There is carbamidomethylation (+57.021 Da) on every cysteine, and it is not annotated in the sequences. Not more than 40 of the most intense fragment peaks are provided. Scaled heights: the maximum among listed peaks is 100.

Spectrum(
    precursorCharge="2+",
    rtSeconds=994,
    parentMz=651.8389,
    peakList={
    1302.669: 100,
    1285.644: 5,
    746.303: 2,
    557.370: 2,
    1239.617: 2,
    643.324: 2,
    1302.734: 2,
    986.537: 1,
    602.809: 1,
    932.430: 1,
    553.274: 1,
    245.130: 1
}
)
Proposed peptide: RCGWADGVLLR
Probability: 60%
Close rivals: n/a
Observed mass: 1301.663 Da
Matched peaks: 557.37 = y5, 643.32 = precursor-NH3²⁺, 746.30 = b6, 986.54 = y9, 1302.67 = precursor

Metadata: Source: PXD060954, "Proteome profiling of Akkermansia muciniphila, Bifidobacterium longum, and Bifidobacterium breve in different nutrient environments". Biological source: Akkermansia muciniphila ATCC BAA-835. Sample details: strain: ATCC BAA-835; treatment: monoculture; medium: BHI base medium; material: cell pellet; time: 24 h. For digestion, trypsin was used. The instrument used was timsTOF Pro.